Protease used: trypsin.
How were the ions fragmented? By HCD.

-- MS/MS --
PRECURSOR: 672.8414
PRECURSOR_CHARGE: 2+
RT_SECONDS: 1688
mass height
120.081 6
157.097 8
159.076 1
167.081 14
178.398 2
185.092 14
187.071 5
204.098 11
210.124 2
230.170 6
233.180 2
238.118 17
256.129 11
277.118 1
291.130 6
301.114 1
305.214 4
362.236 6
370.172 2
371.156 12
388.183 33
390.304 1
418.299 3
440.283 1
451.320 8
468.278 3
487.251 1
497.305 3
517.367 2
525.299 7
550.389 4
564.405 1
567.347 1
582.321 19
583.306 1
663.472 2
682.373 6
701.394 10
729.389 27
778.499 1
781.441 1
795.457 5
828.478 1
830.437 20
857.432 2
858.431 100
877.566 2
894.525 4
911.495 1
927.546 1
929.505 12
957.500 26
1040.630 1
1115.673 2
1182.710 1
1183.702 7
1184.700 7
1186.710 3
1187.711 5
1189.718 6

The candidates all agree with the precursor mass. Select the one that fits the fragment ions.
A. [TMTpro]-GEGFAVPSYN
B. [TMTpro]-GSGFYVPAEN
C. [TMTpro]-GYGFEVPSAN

[TMTpro]-GYGFEVPSAN, option C. b and y ions with a match: 1 for A, 1 for B and 10 for C.

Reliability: secure, 99%
Peaks accounted for: 204.098 = y2 | 291.130 = y3 | 388.183 = y4 | 487.251 = y5 | 362.236 = b1 | 525.299 = b2 | 582.321 = b3 | 729.389 = b4 | 858.431 = b5 | 957.500 = b6 | 187.071 = y2-NH3 | 370.172 = y4-H2O | 371.156 = y4-NH3 | 497.305 = a2 | 701.394 = a4 | 830.437 = a5 | 929.505 = a6 | 157.097 = internal-PS-CO | 159.076 = internal-SA | 167.081 = internal-PS-H2O | 185.092 = internal-PS | 238.118 = internal-PSA-H2O | 256.129 = internal-PSA | 277.118 = internal-FE | 120.081 = imm F | 305.214 = whole tag